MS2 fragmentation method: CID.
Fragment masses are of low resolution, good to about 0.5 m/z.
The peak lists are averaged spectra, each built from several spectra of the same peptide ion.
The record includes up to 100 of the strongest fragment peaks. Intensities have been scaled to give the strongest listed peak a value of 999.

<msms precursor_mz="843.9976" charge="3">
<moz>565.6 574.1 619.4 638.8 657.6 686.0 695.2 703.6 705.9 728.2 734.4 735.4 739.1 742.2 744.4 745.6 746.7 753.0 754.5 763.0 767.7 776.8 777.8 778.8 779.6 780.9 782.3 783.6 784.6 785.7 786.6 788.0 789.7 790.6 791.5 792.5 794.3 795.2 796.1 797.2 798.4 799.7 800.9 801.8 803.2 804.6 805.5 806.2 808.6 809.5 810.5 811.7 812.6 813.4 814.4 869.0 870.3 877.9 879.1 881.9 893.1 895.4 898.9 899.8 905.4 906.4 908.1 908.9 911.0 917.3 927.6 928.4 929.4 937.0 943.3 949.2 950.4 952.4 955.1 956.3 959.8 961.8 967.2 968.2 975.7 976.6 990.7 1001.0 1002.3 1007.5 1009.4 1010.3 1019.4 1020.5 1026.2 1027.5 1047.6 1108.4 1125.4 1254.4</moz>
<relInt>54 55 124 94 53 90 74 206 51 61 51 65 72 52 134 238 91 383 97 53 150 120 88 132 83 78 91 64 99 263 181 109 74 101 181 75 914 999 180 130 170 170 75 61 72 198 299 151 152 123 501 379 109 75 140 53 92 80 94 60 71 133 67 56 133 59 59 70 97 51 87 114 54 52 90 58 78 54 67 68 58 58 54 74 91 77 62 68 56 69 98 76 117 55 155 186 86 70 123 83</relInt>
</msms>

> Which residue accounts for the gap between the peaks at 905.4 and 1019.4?
Here the gap is 114.0, a match for asparagine (N) with its residue mass of 114.0.

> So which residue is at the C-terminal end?
Arginine (R)

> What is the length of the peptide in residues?
22 residues long.

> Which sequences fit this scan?
GNNS(+79.97)EC(+57.02)GNIVEEQNNGDSLDER
Match confidence: 99%

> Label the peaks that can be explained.
mz,ion
753.0,y13^2
811.7,parent-H3PO4^3
703.6,y12^2
1027.5,b10-H3PO4
791.5,y7
905.4,y8
895.4,b8-H2O or y16^2
619.4,y5
1125.4,b10
1019.4,y9
928.4,b9-H3PO4
1009.4,b9-NH3
638.8,y11^2
870.3,b15^2
782.3,b7-NH3
1254.4,b11
1010.3,b9-NH3 iso1
792.5,y7 iso1
906.4,y8 iso1
1020.5,y9 iso1
929.4,b9-H3PO4 iso1
742.2,b6
734.4,y6

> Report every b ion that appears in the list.
b6, b10, b11 and b15.

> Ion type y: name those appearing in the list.
y5, y6, y7, y8, y9, y11, y12 and y13.

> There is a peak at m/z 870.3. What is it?
mz=870.3; ion=b15^2; description=the first 15 residues (GNNSECGNIVEEQNN), charge 2+